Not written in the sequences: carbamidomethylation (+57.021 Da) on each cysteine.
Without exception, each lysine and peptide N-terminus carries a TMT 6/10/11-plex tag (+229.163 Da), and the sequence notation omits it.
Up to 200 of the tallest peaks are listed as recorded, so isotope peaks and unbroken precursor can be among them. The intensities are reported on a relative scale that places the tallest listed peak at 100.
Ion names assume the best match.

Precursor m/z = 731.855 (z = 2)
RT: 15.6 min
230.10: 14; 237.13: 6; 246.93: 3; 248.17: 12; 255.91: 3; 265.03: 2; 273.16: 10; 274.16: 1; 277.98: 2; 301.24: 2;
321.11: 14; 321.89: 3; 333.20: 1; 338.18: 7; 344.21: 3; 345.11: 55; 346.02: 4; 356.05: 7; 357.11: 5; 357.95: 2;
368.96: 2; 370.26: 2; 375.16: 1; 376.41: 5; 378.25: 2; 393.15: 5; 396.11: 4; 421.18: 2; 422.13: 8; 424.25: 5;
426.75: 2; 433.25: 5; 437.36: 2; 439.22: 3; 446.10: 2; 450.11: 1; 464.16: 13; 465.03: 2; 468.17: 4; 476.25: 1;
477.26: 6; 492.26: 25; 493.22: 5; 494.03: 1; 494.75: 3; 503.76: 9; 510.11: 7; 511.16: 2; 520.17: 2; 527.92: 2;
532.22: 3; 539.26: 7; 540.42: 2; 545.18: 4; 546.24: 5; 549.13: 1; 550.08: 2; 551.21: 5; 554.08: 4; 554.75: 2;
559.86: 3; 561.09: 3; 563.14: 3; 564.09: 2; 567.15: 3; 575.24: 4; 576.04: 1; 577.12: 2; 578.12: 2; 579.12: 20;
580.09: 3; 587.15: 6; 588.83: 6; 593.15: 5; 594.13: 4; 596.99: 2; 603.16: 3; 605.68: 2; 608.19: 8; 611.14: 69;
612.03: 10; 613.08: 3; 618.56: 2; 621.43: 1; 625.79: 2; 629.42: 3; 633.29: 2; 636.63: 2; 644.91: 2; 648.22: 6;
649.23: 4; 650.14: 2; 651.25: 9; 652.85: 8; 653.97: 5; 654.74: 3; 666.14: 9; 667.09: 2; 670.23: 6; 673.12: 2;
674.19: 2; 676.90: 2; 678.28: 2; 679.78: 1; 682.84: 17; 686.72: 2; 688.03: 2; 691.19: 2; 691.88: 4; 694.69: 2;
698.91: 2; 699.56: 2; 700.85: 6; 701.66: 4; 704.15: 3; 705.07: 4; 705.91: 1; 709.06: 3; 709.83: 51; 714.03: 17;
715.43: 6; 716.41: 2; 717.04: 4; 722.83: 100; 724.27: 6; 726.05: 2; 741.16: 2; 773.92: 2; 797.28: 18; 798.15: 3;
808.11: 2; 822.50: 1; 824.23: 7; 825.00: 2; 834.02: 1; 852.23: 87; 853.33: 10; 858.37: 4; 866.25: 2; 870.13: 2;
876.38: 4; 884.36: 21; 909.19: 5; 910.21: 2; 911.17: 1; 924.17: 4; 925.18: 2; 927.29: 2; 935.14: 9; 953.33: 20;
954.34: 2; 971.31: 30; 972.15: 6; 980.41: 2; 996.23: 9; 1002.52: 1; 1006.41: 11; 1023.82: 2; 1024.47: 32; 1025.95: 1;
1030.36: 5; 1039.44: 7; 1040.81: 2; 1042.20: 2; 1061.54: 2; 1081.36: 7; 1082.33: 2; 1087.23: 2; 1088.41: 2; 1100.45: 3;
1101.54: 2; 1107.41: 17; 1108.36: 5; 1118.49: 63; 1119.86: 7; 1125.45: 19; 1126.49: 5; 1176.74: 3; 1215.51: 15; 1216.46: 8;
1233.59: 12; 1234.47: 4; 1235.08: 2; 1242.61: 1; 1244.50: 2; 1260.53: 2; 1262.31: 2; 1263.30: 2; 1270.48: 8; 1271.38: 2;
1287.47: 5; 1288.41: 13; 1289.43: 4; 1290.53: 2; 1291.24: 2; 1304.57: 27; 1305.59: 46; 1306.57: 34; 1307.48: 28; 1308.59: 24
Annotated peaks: y2-NH3 321.11 | y2 338.18 | b1 345.11 | y3-NH3 422.13 | y3 439.22 | a2 464.16 | b2 492.26 | y4 510.11 | y4 isotope 511.16 | b3 579.12 | b3 isotope 580.09 | y5 611.14 | y5 isotope 612.03 | b4-H2O 648.22 | b4 666.14 | b4 isotope 667.09 | precursor-H2O++ 722.83 | y7 797.28 | y7 isotope 798.15 | b6 852.23 | b6 isotope 853.33 | y8 884.36 | b7 953.33 | y9 971.31 | y9 isotope 972.15 | b8-H2O 1006.41 | b8 1024.47 | y10-H2O 1100.45 | y10-H2O isotope 1101.54 | b9-H2O 1107.41 | b9-H2O isotope 1108.36 | y10 1118.49 | b9 1125.45 | b9 isotope 1126.49 | b10-H2O 1270.48 | b10-H2O isotope 1271.38 | b10 1288.41 | b10 isotope 1289.43
Plausible peptides:
1) DFSSGETATYR [0.99]
Modifications: only the fixed ones
Explained intensity: 48%
Cleavages seen: 9 of 10
Taxon: Homo sapiens
Neutral mass: 1461.695 Da

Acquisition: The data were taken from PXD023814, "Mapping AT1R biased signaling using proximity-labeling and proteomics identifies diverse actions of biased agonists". Sampled organism(s): Homo sapiens. The sample was digested using trypsin. Dissociation method: CID. Low-resolution MS/MS; allow 0.5 m/z on fragment masses.